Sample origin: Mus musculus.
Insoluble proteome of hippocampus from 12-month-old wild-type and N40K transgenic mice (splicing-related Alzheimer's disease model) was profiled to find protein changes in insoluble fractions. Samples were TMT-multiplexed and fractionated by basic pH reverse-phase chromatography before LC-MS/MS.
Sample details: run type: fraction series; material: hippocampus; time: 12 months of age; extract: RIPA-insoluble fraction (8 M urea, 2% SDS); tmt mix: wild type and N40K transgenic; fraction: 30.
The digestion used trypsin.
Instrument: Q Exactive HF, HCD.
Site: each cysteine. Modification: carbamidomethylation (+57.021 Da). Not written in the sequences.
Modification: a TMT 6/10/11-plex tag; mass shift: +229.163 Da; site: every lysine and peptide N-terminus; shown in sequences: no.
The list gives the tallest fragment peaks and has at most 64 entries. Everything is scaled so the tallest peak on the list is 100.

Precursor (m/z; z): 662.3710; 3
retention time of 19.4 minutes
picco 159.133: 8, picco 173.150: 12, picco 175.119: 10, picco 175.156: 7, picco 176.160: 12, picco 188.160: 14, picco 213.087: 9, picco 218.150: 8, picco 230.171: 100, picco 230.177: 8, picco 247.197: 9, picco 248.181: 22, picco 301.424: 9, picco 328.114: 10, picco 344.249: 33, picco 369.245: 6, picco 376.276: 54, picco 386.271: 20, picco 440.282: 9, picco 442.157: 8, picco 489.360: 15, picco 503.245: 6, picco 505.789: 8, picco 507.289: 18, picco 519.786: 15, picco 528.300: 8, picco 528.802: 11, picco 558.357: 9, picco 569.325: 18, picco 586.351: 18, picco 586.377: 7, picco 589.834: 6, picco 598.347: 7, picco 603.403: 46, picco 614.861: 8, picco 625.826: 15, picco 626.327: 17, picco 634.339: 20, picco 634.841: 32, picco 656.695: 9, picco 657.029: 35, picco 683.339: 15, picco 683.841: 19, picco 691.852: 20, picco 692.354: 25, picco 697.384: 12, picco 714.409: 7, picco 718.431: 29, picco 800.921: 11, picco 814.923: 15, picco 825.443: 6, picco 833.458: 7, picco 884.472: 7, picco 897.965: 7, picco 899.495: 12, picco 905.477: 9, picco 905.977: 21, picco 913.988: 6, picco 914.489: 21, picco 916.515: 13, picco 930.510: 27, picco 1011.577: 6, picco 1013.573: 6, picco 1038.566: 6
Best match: RAEQQGRPDDNLK 99%
Modifications: only the fixed ones; Molecular formula: C77[13C]8H143N25[15N]2O27; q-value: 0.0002; Protein: Adenylate kinase isoenzyme 5 (Ak5, Q920P5); Location: 257-269; Species: Mus musculus; Precursor neutral mass: 1984.091 Da; Order not shown by the fragments: A2-E3, Q5-G6
Peak labels: 213.087 (internal PD), 230.171 (cleaved tag), 328.114 (internal PDD), 376.276 (y1+), 386.271 (b1+), 440.282 (b2-NH3+), 442.157 (internal PDDN), 489.360 (y2+), 519.786 (b7-NH3++), 528.300 (b7++), 558.357 (a3+), 569.325 (b3-NH3+), 586.351 (b3+), 586.377 (y3-NH3+), 603.403 (y3+), 625.826 (b9-NH3++), 626.327 (b9-NH3++ isotope), 634.339 (b9++), 656.695 (parent-NH3+++), 683.339 (b10-NH3++), 683.841 (b10-NH3++ isotope), 691.852 (b10++), 692.354 (b10++ isotope), 697.384 (b4-NH3+), 714.409 (b4+), 718.431 (y4+), 825.443 (b5-NH3+), 833.458 (y5+), 899.495 (b6+), 930.510 (y6+), 1038.566 (b7-NH3+)